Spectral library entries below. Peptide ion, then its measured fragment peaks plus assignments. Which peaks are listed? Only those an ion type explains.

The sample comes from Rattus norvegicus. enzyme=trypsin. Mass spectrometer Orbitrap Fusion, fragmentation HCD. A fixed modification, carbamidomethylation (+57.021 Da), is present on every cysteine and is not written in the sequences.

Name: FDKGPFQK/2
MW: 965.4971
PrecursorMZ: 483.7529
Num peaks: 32
120.081 100 imm F
127.086 14 int. GP-CO
129.102 86 y1-H2O
130.086 17 y1-NH3
147.113 33 y1
155.081 22 int. GP
235.107 20 a2
244.129 11 int. DK
245.128 3 int. PF
257.161 7 y2-H2O
258.144 11 y2-NH3
263.102 15 b2
275.171 11 y2
302.149 6 int. GPF
344.194 10 y6-NH3 2+
352.708 28 y6 2+
373.187 6 b3-H2O
391.193 3 b3
410.223 20 y7 2+
430.209 9 b4-H2O
448.218 8 b4
474.753 10 precursor-H2O 2+
475.246 15 precursor-NH3 2+
519.288 13 y4
559.286 7 y5-NH3
576.313 58 y5
674.326 3 b6-H2O
687.385 4 y6-NH3
692.338 11 b6
704.408 40 y6
802.412 6 y7-NH3
819.436 34 y7
Confidence: 90%

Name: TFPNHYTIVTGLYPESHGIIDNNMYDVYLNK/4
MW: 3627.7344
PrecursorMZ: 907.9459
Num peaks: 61
110.071 6 imm H
120.081 15 imm F
129.102 14 y1-H2O
136.076 83 imm Y
147.113 8 y1
221.128 78 a2
244.129 6 y2-NH3
249.123 22 b2
261.155 30 y2
272.160 10 int. TGL
349.160 6 int. PNH
374.240 24 y3
378.166 7 int. YDV
487.740 6 b8 2+
537.301 37 y4
578.792 8 b10-H2O 2+
607.303 25 b11-H2O 2+
613.271 7 int. PNHYT
616.308 14 b11 2+
621.297 15 int. PESHGI
636.371 24 y5
672.851 9 b12 2+
726.357 13 int. PNHYTI
751.398 42 y6
760.342 10 b6
843.377 8 b7-H2O
861.388 21 b7
897.441 6 y7-NH3
904.931 6 y15 2+
914.460 74 y7
948.448 9 y16 2+
956.462 16 b8-H2O
974.472 45 b8
1045.503 21 y8
1052.994 25 y18-NH3 2+
1061.504 100 y18 2+
1064.532 12 b19 2+
1073.541 30 b9
1121.075 8 b20 2+
1127.538 10 y29 3+
1143.035 39 y19 2+
1159.544 8 y9
1174.590 7 b10
1178.588 7 b21 2+
1199.573 8 y20 2+
1213.599 13 b11-H2O
1219.576 7 y21-NH3 2+
1228.080 21 y21 2+
1231.609 35 b11
1235.602 12 b22 2+
1270.103 7 y22-NH3 2+
1273.589 11 y10
1278.607 32 y22 2+
1284.108 6 b23-NH3 2+
1292.627 20 b23 2+
1328.145 6 y23 2+
1344.691 26 b12
1388.615 12 y11
1501.694 12 y12
1507.755 10 b13
1671.809 10 y14
Confidence: 90%

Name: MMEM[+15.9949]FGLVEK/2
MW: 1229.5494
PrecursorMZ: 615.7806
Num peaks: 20
129.102 19 y1-H2O
130.086 13 y1-NH3
147.113 31 y1
235.093 100 a2
258.143 17 y2-H2O
263.089 43 b2
276.156 29 y2
375.223 33 y3
392.130 20 b3
488.303 12 y4
545.329 35 y5
550.257 20 y9 2+
692.396 53 y6
775.436 25 y7-CH4SO
839.435 36 y7
904.474 59 y8-CH4SO
950.474 14 y8-H2O
968.476 90 y8
1035.515 22 y9-CH4SO
1099.509 29 y9
Confidence: 99%